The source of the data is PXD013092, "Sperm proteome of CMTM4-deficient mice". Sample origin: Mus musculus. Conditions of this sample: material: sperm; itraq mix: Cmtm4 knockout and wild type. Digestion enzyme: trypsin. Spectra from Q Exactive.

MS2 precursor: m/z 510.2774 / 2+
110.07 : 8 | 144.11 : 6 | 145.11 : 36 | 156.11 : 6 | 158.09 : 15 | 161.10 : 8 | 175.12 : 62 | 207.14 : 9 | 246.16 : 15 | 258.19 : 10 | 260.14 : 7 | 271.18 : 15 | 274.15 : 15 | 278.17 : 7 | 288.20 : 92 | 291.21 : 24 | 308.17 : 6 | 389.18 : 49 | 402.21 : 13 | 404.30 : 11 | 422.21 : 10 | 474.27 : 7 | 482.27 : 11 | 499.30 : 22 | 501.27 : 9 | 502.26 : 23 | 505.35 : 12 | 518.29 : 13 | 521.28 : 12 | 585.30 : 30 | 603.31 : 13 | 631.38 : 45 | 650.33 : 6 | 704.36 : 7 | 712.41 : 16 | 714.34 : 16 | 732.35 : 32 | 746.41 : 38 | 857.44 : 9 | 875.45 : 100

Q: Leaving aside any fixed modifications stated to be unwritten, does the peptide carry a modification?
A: The answer is yes: an iTRAQ 4-plex tag on the N-terminus.

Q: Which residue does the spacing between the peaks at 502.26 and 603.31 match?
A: Difference 101.05, in line with threonine (T) (residue mass 101.05).

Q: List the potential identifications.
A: {"[iTRAQ4plex]-EDLTEIR": "very strong"}

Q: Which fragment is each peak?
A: y1 = 175.12; y2 = 288.20; y4 = 518.29; y5 = 631.38; y6 = 746.41; b1 = 274.15; b2 = 389.18; b3 = 502.26; b4 = 603.31; b5 = 732.35; y1-NH3 = 158.09; y2-NH3 = 271.18; b4-H2O = 585.30; b5-H2O = 714.34; a1 = 246.16; a3 = 474.27; a5 = 704.36; prec-H2O^2 = 501.27; tag ion = 145.11

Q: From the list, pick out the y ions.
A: y1, y2, y4, y5 and y6.

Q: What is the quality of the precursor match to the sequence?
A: Theoretical m/z = 510.2781, thus error = -1.4 ppm.